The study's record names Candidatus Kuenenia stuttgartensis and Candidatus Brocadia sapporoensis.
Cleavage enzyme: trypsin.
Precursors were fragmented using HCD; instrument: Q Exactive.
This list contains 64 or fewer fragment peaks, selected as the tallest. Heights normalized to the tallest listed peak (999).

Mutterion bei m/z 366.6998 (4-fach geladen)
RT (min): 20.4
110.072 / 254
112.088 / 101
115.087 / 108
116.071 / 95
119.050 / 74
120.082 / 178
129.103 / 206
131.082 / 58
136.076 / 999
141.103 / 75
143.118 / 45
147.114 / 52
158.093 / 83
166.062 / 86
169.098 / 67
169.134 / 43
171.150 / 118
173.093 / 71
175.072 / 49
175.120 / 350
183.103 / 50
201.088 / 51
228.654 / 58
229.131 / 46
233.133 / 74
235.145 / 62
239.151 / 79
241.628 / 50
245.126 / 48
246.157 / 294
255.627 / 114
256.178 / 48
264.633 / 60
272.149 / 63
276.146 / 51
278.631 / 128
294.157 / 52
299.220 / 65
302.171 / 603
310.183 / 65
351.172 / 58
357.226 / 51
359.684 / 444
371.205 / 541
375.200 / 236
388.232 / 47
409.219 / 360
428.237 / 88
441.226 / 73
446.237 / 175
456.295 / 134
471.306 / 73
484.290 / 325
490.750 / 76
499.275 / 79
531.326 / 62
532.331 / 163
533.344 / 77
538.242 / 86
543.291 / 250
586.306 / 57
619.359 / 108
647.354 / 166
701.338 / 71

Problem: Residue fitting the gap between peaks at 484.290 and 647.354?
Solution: The distance between the peaks is 163.064, which fits the residue mass of tyrosine (Y), 163.063.

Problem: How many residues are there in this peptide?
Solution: Peptide length = 12 residues.

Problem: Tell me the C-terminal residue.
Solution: Arginine (R)

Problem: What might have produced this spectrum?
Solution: VRDIYVDSANRR - almost certain, 99%

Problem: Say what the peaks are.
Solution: y1 at 175.12; y5 2+ at 302.17; y6 2+ at 359.68; y7 2+ at 409.22; y8 2+ at 490.75; b2 at 256.18; b3 at 371.21; b4 at 484.29; b5 at 647.35; y1-NH3 at 158.09; y3-NH3 at 428.24; y4-NH3 at 499.28; y5-NH3 at 586.31; y6-NH3 at 701.34; y6-NH3 2+ at 351.17; b2-NH3 at 239.15; a4 at 456.30; a5 at 619.36; immonium R-NH3 at 112.09; immonium Y at 136.08

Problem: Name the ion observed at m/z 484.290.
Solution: m/z 484.290 is labelled b4, which refers to the first 4 residues (VRDI), charge 1+.

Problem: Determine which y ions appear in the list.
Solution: y1, y5, y6, y7 and y8.